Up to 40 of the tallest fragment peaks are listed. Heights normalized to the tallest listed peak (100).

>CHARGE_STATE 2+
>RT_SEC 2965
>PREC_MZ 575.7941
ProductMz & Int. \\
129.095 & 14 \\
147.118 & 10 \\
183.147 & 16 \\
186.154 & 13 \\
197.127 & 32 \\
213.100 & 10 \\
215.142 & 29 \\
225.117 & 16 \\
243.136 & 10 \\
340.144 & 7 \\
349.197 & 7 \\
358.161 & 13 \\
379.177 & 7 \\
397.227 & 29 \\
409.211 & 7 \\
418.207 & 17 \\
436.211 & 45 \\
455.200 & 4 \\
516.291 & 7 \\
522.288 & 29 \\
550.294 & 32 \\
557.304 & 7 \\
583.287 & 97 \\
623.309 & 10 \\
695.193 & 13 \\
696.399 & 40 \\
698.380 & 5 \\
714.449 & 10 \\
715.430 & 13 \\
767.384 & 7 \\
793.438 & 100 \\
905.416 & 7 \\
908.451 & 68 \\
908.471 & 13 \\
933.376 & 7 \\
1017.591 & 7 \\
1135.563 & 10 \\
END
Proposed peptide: EIDPIFGTMK
Reliability: 90%
Monoisotopic mass: 1149.5740 Da | Bonds covered: 3 of 9 | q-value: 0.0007 | Neutral mass: 1149.574 Da
Fragment assignments: a2 215.14 | b2 243.14 | b3-H2O 340.14 | b3 358.16 | y4-H2O 418.21 | b5-H2O 550.29 | y5 583.29 | y7 793.44 | y8 908.45

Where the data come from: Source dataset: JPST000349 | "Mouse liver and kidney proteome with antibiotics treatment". Organism(s): Mus musculus. Proteins were subjected to digestion with trypsin. Acquired on TripleTOF 5600.